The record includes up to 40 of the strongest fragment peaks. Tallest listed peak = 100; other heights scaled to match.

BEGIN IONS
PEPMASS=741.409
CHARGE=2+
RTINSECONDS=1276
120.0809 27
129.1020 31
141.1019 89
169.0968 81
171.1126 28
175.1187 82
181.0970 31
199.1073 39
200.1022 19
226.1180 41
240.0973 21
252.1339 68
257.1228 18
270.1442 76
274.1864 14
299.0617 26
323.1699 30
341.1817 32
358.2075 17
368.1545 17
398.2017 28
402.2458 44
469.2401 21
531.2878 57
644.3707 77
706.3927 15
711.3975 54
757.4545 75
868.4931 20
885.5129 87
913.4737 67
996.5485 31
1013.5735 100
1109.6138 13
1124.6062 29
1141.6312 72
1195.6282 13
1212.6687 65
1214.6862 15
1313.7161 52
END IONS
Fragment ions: 175.12: y1, 274.19: y2, 402.25: y3, 531.29: y4, 644.37: y5, 757.45: y6, 885.51: y7, 1013.57: y8, 1141.63: y9, 1212.67: y10, 1313.72: y11, 169.10: b2, 270.14: b3, 341.18: b4, 469.24: b5, 868.49: y7-17, 996.55: y8-17, 1124.61: y9-17, 252.13: b3-18, 323.17: b4-18, 141.10: a2, 171.11: internal PT-28, 181.10: internal PT-18, 199.11: internal PT, 200.10: internal AQ, 257.12: internal QQ, 398.20: internal PTAQ
Best match: APTAQQQLLEQVR
Posterior probability: 0.99
Alternatives: none found
Modifications: none; Elemental formula: C63H108N20O21; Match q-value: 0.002; Precursor neutral mass: 1480.803 Da; Order not shown by the fragments: A1-P2

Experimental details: The proteins had been digested by trypsin. Ions fragmented via HCD.